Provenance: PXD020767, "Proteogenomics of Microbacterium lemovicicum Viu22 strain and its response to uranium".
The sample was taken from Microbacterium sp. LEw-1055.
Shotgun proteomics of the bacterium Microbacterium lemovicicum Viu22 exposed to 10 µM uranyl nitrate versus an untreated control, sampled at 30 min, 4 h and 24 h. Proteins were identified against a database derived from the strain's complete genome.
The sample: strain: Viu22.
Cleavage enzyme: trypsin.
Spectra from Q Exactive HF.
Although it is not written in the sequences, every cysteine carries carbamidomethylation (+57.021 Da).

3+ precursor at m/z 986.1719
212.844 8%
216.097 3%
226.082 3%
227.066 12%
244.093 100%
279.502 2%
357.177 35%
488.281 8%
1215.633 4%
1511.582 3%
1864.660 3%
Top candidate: DQLISDAQTQAASILADAEAKGRDEIAR
Assignment confidence: 60%
Neutral mass: 2955.494 Da
Marked peaks: 216.097 is a2 | 226.082 is b2-H2O | 227.066 is b2-NH3 | 244.093 is b2 | 357.177 is b3 | 488.281 is y4 | 1215.633 is y11